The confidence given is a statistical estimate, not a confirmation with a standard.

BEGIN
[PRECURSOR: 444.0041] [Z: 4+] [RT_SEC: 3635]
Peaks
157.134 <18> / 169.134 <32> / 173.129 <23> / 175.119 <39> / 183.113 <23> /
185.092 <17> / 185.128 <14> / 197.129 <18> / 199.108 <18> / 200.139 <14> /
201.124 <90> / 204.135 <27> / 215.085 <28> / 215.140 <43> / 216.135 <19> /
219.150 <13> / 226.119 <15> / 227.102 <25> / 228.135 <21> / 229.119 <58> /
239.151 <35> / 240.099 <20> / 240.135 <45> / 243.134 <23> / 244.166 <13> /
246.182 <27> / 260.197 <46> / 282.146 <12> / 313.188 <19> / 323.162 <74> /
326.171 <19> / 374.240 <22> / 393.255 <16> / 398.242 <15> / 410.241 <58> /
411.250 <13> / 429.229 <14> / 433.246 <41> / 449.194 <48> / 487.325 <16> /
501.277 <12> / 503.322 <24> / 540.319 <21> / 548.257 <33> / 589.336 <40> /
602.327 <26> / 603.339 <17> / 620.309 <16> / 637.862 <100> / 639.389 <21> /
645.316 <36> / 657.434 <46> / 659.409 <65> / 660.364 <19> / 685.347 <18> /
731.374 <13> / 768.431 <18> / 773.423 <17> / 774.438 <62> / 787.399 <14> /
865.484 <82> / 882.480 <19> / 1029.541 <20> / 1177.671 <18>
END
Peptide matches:
#1 IEQKPPSKPEVFFVK: very high, 99%
Molecular formula: C85H133N19O22 | Precursor error: +0.0 ppm | Intensity explained: 31% | Backbone bonds with an ion: 9 of 14 | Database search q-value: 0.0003 | Neutral mass: 1771.987 Da | Stretches of unproven order: I1-E2, Q3-K4, P6-K8, V14-K15
Annotation: 246.182 (y2 +VK) | 197.129 (y3(2+) +F) | 540.319 (y4 +F) | 639.389 (y5 +V) | 768.431 (y6 +E) | 865.484 (y7 +P) | 433.246 (y7(2+)) | 1177.671 (y10 +PSK) | 589.336 (y10(2+)) | 637.862 (y11(2+) +P) | 243.134 (b2 +IE) | 215.140 (a2) | 282.146 (internal-PPS) | 313.188 (internal-PSK) | 326.171 (internal-PEV) | 410.241 (internal-KPPS) | 620.309 (internal-PEVFF)

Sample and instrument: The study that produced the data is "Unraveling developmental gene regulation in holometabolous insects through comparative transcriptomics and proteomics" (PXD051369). Sample origin: Bombyx mori. Recorded for this sample: material: whole animal; time: pupa, day 3 post-pupation; stage: pupa. Enzyme: trypsin. The fragmentation method was HCD, and the measurements were made on Orbitrap Exploris 480.